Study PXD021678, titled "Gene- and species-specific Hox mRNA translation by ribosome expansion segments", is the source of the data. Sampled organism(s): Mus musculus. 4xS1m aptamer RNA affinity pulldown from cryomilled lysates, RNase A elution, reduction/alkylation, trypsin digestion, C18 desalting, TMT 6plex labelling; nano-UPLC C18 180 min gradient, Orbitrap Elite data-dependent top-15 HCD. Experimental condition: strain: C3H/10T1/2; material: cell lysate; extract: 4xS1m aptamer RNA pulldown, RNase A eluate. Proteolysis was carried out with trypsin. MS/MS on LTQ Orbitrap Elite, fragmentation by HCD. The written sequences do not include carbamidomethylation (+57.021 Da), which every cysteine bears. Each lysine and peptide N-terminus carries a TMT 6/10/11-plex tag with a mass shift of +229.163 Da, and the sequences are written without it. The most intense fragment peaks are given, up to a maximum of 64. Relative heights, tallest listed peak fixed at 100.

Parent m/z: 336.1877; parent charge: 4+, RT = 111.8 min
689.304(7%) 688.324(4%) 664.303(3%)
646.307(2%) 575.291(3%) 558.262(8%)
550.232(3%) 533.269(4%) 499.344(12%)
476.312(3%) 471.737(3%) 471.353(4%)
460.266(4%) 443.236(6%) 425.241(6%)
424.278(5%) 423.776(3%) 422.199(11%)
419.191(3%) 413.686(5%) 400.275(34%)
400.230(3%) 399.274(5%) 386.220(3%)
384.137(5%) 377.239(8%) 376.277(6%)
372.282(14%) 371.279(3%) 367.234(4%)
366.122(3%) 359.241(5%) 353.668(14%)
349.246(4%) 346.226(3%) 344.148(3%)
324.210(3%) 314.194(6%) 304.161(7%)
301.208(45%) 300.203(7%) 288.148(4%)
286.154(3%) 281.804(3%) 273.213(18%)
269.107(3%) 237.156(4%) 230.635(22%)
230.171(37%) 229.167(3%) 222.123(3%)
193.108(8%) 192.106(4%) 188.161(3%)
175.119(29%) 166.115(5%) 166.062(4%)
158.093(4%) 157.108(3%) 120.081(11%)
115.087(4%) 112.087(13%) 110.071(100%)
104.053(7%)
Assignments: 175.119 is y1 +R; 166.115 is y2^2 +R; 460.266 is y3 +E; 230.635 is y3^2; 575.291 is y4 +D; 288.148 is y4^2; 353.668 is y5^2 +M; 422.199 is y6^2 +H; 281.804 is y6^3; 471.737 is y7^2 +V; 301.208 is b1 +A; 400.275 is b2 +V; 499.344 is b3 +V; 157.108 is y1-18; 158.093 is y1-17; 314.194 is y2-17; 443.236 is y3-17; 222.123 is y3-17^2; 558.262 is y4-17; 688.324 is y5-18; 689.304 is y5-17; 413.686 is y6-17^2; 273.213 is a1; 372.282 is a2; 471.353 is a3; 269.107 is internal HM; 384.137 is internal HMD; 104.053 is immonium M; 110.071 is immonium H; 112.087 is immonium R-17; 230.171 is tag ion
Candidate: AVVHMDERR
Chance of being right: 99%
Could also be: -
Precursor mass error: +2.3 ppm | Share of listed intensity explained: 75% | Backbone bonds with an ion: 8 of 8 | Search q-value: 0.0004 | Protein match: ATP-dependent DNA/RNA helicase DHX36 (Dhx36, Q8VHK9) | Organism: Mus musculus | Observed mass: 1340.722 Da | Residues the ladder does not order: none